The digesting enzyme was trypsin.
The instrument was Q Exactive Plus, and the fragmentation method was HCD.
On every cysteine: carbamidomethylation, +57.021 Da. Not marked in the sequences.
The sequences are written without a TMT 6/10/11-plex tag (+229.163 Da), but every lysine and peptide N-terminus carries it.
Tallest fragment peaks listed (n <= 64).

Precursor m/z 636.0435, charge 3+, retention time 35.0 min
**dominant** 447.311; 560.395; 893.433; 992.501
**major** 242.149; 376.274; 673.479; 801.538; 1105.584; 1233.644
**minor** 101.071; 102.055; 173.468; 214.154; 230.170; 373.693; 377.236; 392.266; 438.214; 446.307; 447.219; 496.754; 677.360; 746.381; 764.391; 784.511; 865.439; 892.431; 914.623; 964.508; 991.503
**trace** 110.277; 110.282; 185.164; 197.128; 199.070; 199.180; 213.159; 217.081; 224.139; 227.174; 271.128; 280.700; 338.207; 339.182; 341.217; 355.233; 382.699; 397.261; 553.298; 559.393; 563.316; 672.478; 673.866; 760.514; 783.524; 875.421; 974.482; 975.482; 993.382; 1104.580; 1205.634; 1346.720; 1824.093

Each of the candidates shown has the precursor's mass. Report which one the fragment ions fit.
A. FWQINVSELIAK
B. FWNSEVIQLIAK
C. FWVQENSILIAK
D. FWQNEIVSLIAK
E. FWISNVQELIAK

It's B: FWNSEVIQLIAK.

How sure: confident, 99%
Fragment assignments: imm(Q) = 101.071 | imm(E) = 102.055 | int. VI-CO = 185.164 | int. SE-H2O = 199.070 | int. LI-CO = 199.180 | int. VI = 213.159 | int. IQ-CO = 214.154 | int. SE = 217.081 | int. LI = 227.174 | tag ion = 230.170 | int. IQ = 242.149 | y3^2 = 280.700 | int. VIQ = 341.217 | int. IQL = 355.233 | y1 = 376.274 | b1 = 377.236 | y2 = 447.311 | y3 = 560.395 | b2 = 563.316 | y4 = 673.479 | b3 = 677.360 | b4-H2O = 746.381 | b4 = 764.391 | y5-NH3 = 784.511 | y5 = 801.538 | a5 = 865.439 | b5-H2O = 875.421 | b5 = 893.433 | y6 = 914.623 | a6 = 964.508 | b6-H2O = 974.482 | b6-NH3 = 975.482 | b6 = 992.501 | b7 = 1105.584 | b8 = 1233.644 | b9 = 1346.720